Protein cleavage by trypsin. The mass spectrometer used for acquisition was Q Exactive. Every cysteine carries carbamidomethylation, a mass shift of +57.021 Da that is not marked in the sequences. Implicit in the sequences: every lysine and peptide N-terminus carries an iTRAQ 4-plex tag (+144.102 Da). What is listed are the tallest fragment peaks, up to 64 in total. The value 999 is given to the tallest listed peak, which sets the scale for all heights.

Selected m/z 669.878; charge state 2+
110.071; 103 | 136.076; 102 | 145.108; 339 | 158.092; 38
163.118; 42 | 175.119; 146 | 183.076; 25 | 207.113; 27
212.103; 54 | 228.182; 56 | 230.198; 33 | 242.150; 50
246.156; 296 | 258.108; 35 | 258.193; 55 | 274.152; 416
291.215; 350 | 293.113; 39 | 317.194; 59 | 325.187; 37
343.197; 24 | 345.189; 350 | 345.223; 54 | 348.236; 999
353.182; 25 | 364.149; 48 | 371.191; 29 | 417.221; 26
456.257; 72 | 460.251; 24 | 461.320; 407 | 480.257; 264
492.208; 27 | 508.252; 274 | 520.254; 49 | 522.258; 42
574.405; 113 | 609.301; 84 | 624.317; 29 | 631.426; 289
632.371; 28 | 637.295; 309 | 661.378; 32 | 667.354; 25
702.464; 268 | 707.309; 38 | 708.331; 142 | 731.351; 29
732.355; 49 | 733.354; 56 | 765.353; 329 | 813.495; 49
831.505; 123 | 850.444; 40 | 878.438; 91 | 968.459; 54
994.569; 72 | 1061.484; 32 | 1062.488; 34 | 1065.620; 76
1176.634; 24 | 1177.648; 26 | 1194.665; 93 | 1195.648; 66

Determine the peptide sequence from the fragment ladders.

Taking the precursor at m/z 669.878 with its charge of 2+, we get a neutral mass of 1337.741 Da.

y ladder from the C-terminus, baseline water + proton = 19.018:
y1 291.215: +272.197 = K(+144.10)
y2 348.236: +57.021 = G
y3 461.320: +113.084 = L/I
y4 574.405: +113.085 = L/I
y5 631.426: +57.021 = G
y6 702.464: +71.038 = A
y7 831.505: +129.041 = E
y8 994.569: +163.064 = Y
Going from the last y ion to the whole peptide (MH+): 344.18 = a gap (could be A + E, after taking off the terminal +144.10, in either order)

b ladder, starting at 1.007 for a proton, read from the N-terminus:
b1 274.152: +273.145 = E with the terminal +144.10
b2 345.189: +71.037 = A
b3 508.252: +163.063 = Y
b4 637.295: +129.043 = E
b5 708.331: +71.036 = A
b6 765.353: +57.022 = G
b7 878.438: +113.085 = L/I
From the last b ion up to MH+ less water: 442.30 = a gap that this step does not resolve

It matches EAYEAGLIGK, which is 1337.743 Da by calculation. Caveat: nothing in these steps tells L from I.

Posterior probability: 0.99
Fragment annotation: immonium Y (136.076), cleaved tag (145.108), int AGL (242.150), a1 (246.156), int EAG (258.108), b1 (274.152), y1 (291.215), int YE (293.113), a2 (317.194), b2 (345.189), y2 (348.236), int AYE (364.149), int EAGL (371.191), y3 (461.320), a3 (480.257), b3 (508.252), y4 (574.405), a4 (609.301), y5 (631.426), b4 (637.295), y6 (702.464), b5 (708.331), b6 (765.353), y7-H2O (813.495), y7 (831.505), a7 (850.444), b7 (878.438), y8 (994.569)